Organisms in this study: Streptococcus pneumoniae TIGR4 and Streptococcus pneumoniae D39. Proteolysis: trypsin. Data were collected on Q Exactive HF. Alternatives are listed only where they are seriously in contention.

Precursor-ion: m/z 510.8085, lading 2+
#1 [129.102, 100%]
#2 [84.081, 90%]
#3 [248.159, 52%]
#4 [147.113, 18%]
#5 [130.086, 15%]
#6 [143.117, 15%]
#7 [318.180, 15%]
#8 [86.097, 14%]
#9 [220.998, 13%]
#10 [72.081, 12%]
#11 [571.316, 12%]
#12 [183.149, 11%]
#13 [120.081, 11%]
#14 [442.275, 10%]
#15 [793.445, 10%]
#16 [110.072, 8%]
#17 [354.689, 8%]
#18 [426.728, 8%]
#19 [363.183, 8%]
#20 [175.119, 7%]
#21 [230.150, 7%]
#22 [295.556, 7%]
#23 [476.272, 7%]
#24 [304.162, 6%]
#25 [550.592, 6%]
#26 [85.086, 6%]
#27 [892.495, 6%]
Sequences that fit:
1. KVGFLLDTK (99%)
Elemental formula: C48H81N11O13 | Precursor mass error: +0.9 ppm | Share of listed intensity explained: 75% | Backbone bonds with an ion: 5 of 8 | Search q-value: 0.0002 | From protein: Pyruvate kinase (pyk, A0A0H2ZQE0) | Residues: 82-90 | Neutral mass: 1019.602 Da | Stretches of unproven order: K1-V2, G3-L5
Matched peaks:
imm(V): 72.081
imm(K-NH3): 84.081
imm(K-NH3) isotope: 85.086
imm(L/I): 86.097
imm(F): 120.081
y1-H2O: 129.102
y1-NH3: 130.086
y1: 147.113
y2-H2O: 230.150
y2: 248.159
int(GFL): 318.180
y3: 363.183
y4: 476.272
y7: 793.445